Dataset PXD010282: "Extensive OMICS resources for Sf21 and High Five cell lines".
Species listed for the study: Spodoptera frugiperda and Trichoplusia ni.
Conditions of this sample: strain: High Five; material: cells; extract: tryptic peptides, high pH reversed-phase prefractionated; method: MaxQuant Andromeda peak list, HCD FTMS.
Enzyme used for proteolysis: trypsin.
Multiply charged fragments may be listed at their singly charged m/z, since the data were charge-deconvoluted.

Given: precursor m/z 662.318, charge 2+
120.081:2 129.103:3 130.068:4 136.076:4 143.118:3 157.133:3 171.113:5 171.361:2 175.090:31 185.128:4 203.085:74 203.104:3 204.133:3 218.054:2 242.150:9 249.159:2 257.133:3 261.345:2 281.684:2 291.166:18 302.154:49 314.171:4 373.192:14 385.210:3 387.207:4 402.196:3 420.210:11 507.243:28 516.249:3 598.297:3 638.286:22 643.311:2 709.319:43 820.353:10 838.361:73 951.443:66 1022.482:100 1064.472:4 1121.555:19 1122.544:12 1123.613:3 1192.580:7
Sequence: MAVALEAMSESGK, 99%
Elemental formula: C54H94N14O20S2
Calculated monoisotopic mass: 1322.6210 Da
Cleavages seen: 11 of 12
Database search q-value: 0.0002
Observed mass: 1322.621 Da
Order taken from the database: G12-K13
Explained peaks: y1-H2O (129.103), int AV-CO (143.118), int AL-CO (157.133), int AV (171.113), a2 (175.090), int AL (185.128), b2 (203.085), y2 (204.133), int AVA (242.150), y3 (291.166), b3 (302.154), int ALE (314.171), b4 (373.192), int ALEA (385.210), y4-H2O (402.196), y4 (420.210), y5 (507.243), y6 (638.286), y7 (709.319), y8-H2O (820.353), y8 (838.361), y9 (951.443), y10 (1022.482), y11 (1121.555), y12 (1192.580)